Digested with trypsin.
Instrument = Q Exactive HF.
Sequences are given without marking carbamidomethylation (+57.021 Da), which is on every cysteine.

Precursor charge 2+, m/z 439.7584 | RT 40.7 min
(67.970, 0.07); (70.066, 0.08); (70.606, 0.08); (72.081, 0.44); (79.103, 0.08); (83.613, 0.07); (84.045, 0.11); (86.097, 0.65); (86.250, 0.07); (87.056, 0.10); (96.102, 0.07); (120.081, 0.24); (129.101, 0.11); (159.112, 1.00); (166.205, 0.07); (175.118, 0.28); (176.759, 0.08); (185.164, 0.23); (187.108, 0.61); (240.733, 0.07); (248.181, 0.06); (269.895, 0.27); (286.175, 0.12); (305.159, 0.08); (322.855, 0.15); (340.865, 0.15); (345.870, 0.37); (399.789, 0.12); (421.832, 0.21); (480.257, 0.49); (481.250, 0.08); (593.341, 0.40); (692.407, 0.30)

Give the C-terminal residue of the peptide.
Arginine, symbol R.

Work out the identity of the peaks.
m/z 175.12: y1
m/z 480.26: y4
m/z 593.34: y5
m/z 692.41: y6
m/z 187.11: b2
m/z 286.18: b3
m/z 305.16: y2-NH3
m/z 159.11: a2
m/z 72.08: imm. V
m/z 86.10: imm. L/I
m/z 120.08: imm. F

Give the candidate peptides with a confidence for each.
SVVISAFR (99%)

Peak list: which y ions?
y1, y4, y5 and y6.

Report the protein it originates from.
TATA-binding protein interacting (TIP20) domain-containing protein (ASPBRDRAFT_111874, A0A1L9V0S9), residues 796 to 803.